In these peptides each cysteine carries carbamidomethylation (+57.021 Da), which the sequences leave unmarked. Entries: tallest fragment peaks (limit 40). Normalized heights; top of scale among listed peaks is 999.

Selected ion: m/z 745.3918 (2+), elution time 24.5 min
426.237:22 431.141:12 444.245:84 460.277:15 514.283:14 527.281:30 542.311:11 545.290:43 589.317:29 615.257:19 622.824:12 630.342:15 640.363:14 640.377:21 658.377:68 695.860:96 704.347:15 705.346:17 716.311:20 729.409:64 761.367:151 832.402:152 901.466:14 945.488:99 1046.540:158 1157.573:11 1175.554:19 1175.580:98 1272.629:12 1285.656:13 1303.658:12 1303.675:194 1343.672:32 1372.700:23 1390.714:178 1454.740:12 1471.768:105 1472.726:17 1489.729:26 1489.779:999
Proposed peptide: VSKETLAGDEELAK [99%]
Calculated monoisotopic mass: 1488.7672 Da
Backbone bonds with an ion: 12 of 13
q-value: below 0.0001
Observed mass: 1488.769 Da
Residues the ladder does not order: E11-L12
Identified fragments:
- 460.277: y4
- 589.317: y5
- 704.347: y6
- 761.367: y7
- 832.402: y8
- 945.488: y9
- 1046.540: y10
- 1175.580: y11
- 1303.675: y12
- 1390.714: y13
- 695.860: y13^2
- 444.245: b4
- 545.290: b5
- 658.377: b6
- 729.409: b7
- 901.466: b9
- 1272.629: b12
- 1343.672: b13
- 1157.573: y11-H2O
- 1285.656: y12-H2O
- 1372.700: y13-H2O
- 426.237: b4-H2O
- 527.281: b5-H2O
- 640.363: b6-H2O
- 1489.779: precursor
- 431.141: internal GDEE

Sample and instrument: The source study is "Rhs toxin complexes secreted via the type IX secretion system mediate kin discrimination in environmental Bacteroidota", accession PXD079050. The sample was taken from Chryseobacterium nematophagum. Sample details: material: culture supernatant (secreted proteins); time: overnight culture; extract: TCA precipitation. The enzyme used for digestion was trypsin. The mass spectrometer used for acquisition was timsTOF HT.